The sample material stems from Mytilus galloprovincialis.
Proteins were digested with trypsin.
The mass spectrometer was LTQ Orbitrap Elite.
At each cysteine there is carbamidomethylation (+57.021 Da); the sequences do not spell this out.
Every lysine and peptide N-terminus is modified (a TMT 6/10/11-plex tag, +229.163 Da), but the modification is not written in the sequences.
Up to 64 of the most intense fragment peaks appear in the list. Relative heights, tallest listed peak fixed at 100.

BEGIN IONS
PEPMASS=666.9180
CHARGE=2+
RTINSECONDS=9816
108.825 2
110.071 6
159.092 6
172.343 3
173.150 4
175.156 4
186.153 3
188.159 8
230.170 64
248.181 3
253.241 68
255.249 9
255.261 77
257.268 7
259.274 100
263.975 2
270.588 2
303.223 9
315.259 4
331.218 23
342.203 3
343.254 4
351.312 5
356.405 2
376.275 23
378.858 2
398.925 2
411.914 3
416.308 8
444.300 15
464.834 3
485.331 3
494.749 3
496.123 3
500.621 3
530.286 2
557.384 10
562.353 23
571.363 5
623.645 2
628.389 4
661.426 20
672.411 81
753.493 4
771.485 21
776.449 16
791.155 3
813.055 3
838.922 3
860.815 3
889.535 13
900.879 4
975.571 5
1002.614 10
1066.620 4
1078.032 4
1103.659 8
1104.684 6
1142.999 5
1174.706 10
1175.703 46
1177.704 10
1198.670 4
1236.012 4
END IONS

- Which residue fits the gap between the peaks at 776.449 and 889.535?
  Observed difference: 113.086. Matching residue: leucine or isoleucine (L/I). Residue mass: 113.084.

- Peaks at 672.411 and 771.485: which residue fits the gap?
  Gap: 99.074 | Match: valine (V) | Residue mass: 99.068

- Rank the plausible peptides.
  1. TLLDVWK (secure)

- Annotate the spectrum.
  y1 +K	376.28
y2 +W	562.35
y3 +V	661.43
y4 +D	776.45
y5 +L	889.54
y6 +L	1002.61
b1 +T	331.22
b2 +L	444.30
b3 +L	557.38
b4 +D	672.41
b5 +V	771.49
a1	303.22
a2	416.31
int. LLD	342.20
immonium W	159.09
whole tag	230.17